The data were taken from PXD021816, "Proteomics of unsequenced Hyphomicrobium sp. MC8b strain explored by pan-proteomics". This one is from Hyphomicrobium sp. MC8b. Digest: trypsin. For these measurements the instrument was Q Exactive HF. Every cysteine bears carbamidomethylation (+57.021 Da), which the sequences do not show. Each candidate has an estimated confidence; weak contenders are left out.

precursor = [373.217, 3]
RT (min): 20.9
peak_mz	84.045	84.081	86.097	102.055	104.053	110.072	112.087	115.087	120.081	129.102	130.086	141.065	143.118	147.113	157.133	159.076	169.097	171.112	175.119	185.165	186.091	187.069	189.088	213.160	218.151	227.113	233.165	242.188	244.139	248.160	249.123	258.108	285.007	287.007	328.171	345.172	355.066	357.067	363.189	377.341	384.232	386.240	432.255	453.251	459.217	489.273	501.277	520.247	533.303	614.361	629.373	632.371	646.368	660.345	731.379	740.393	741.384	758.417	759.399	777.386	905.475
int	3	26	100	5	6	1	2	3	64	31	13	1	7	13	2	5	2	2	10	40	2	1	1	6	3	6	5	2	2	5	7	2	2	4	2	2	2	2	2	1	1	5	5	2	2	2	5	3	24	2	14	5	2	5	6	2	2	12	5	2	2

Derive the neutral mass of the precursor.
1116.629 Da, which is the difference m/z − 1.00728 multiplied by 3.

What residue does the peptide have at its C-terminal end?
That is lysine (K).

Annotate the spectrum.
147.113 y1 +K
218.151 y2 +A
386.240 y4 +PA
629.373 y6 +SR
758.417 y7 +E
213.160 b2 +VI
489.273 b4 +FE
129.102 y1-H2O
130.086 y1-NH3
741.384 y7-NH3
501.277 y9-NH3 2+
185.165 a2
169.097 int. PA
244.139 int. SR
84.045 imm(E-H2O)
84.081 imm(K-NH3)
86.097 imm(L/I)
102.055 imm(E)
112.087 imm(R-NH3)
120.081 imm(F)

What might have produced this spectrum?
VIFESRPAAK
Reliability: 0.99

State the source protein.
Glucose/arabinose dehydrogenase, beta-propeller fold (SAMN04488557_1902, A0A1I7NF31, Hyphomicrobium facile), residues 169 to 178.